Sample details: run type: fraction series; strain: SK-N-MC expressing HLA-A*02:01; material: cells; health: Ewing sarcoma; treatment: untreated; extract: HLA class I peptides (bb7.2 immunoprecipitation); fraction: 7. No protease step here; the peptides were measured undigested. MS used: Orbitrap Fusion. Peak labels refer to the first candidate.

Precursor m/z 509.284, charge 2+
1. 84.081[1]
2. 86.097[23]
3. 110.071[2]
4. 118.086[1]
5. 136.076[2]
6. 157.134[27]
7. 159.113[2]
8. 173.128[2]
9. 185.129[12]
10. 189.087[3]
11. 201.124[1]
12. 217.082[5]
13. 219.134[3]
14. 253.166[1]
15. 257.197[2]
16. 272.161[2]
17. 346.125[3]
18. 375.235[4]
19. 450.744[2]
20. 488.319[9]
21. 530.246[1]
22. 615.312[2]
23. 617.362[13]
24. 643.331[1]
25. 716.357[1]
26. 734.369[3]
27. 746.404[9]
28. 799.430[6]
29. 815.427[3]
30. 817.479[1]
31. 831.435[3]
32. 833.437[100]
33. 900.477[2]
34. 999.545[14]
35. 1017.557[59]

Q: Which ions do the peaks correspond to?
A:
m/z 118.086: y1 +V
m/z 219.134: y2 +T
m/z 375.235: y3 +R
m/z 488.319: y4 +L
m/z 617.362: y5 +E
m/z 746.404: y6 +E
m/z 833.437: y7 +S
m/z 185.129: b2 +AI
m/z 272.161: b3 +S
m/z 530.246: b5 +EE
m/z 643.331: b6 +L
m/z 799.430: b7 +R
m/z 900.477: b8 +T
m/z 450.744: b8 2+
m/z 201.124: y2-H2O
m/z 815.427: y7-H2O
m/z 157.134: a2
m/z 1017.557: precursor
m/z 189.087: int. SE-CO
m/z 217.082: int. SE
m/z 346.125: int. SEE
m/z 86.097: immonium L/I

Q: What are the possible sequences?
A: {"AISEELRTV": 0.99}